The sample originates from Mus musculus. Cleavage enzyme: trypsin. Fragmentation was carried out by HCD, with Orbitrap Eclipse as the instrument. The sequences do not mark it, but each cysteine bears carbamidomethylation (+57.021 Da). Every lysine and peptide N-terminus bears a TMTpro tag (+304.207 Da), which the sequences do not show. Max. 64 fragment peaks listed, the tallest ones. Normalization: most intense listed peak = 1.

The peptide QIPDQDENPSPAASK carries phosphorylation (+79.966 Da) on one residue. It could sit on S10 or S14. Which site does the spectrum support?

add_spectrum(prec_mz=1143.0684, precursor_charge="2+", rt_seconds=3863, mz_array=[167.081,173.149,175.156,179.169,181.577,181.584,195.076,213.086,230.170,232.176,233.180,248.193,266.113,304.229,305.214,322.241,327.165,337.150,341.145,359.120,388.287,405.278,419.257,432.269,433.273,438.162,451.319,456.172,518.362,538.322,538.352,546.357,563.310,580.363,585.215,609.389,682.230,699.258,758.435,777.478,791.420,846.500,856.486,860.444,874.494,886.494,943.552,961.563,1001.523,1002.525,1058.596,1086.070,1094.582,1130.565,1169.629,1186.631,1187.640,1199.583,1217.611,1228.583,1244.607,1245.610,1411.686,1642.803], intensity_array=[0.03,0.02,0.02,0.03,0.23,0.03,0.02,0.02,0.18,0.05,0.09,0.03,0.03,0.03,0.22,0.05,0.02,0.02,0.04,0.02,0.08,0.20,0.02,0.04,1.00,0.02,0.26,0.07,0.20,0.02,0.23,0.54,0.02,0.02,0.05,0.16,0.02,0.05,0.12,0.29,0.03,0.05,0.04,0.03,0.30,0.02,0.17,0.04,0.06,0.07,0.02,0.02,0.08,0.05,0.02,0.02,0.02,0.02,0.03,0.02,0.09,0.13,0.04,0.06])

The site that agrees with y2 at 538.352, y3 at 609.389 and y5 at 777.478 is S10 and not S14. S10 is the modified position, so the peptide reads QIPDQDENPS[+79.9663]PAASK.

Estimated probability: 99%
Fragment matches:
- b1, 433.273
- b2, 546.357
- y5, 777.478
- y1, 451.319
- y2, 538.352
- intact tag, 305.214
- a2, 518.362
- a1, 405.278
- y7-H3PO4, 943.552
- y3, 609.389
- b8 M+1, 1245.610
- b4, 758.435
- b8, 1244.607
- internal PDQD, 456.172
- b6, 1001.523
- internal PDQDE, 585.215
- b7, 1130.565
- y6-H3PO4, 846.500
- internal PDQDEN, 699.258
- internal PDQ, 341.145
- b5, 886.494
- internal PD, 213.086
- y9-H3PO4 M+1, 1187.640
- internal DQD, 359.120
- internal PAAS, 327.165
- y9-H3PO4, 1186.631